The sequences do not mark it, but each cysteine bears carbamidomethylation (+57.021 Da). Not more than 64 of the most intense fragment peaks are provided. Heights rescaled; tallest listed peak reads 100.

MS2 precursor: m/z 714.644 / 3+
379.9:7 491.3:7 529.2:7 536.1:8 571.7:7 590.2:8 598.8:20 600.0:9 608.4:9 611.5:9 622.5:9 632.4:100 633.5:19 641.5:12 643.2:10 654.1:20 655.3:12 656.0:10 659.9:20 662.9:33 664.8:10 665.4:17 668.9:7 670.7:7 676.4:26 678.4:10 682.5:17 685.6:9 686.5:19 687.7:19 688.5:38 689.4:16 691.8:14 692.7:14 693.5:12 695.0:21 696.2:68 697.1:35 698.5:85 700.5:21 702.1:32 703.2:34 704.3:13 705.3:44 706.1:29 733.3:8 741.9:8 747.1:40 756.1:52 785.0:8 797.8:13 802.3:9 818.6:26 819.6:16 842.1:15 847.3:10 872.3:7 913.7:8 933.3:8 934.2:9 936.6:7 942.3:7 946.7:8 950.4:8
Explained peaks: 632.4 y6, 756.1 b12(2+), 662.9 b11(2+), 598.8 b10(2+), 633.5 y6 isotope, 950.4 y16(2+), 491.3 b8(2+)
Suggested sequence: NKDTYCQASQQWPCNGGK - highly likely, 90%
PTMs: only the fixed ones
Molecular formula: C88H132N28O31S2
Calculated monoisotopic mass: 2140.9055 Da
Precursor neutral mass: 2140.910 Da

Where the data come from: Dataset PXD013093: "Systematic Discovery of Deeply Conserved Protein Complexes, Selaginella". Sampled organism(s): Selaginella moellendorffii. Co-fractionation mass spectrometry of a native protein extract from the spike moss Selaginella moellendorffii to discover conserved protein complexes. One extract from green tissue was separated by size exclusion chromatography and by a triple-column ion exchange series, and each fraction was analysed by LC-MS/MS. Sample conditions: run type: fraction series; material: green tissue; extract: native protein extract, size exclusion chromatography; fraction: SEC fraction 30. The peptides result from digestion with trypsin. Note that the instrument was Orbitrap Fusion Lumos. Low-resolution MS/MS; allow 0.5 m/z on fragment masses.